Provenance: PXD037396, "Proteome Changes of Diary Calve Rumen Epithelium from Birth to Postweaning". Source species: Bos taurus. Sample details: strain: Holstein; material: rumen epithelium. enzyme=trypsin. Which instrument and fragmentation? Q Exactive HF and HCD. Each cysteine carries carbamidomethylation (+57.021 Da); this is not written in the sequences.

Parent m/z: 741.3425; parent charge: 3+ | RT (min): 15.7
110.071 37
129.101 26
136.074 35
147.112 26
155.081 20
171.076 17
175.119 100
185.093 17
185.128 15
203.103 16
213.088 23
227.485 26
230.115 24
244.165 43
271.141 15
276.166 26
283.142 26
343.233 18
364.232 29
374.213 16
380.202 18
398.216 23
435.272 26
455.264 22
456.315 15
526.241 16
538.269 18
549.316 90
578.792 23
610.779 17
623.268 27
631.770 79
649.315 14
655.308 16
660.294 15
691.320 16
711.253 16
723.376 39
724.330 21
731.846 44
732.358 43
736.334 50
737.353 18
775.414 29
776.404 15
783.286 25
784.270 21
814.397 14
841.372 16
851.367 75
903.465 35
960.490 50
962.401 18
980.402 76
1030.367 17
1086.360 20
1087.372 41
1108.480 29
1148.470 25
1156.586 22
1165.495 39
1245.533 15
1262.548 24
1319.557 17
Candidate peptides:
- ILHANPEQGPGQEDSNCVTR	99%
Modifications: only the fixed ones; Protein's organism: Bos taurus; Neutral mass: 2221.006 Da; Specificity: one end was not made by the enzyme
Peak identities: imm H (110.071), internal GP (155.081), y1 (175.119), y2 (276.166), internal ANP (283.142), b3 (364.232), b4 (435.272), b5 (549.316), y11-NH3++ (623.268), y11++ (631.770), y5 (649.315), y12++ (660.294), y6 (736.334), b7 (775.414), y7 (851.367), b8 (903.465), b9 (960.490), y8-H2O (962.401), y8 (980.402), y9 (1108.480), y10-NH3 (1148.470), y10 (1165.495), y11-NH3 (1245.533), y11 (1262.548), y12 (1319.557)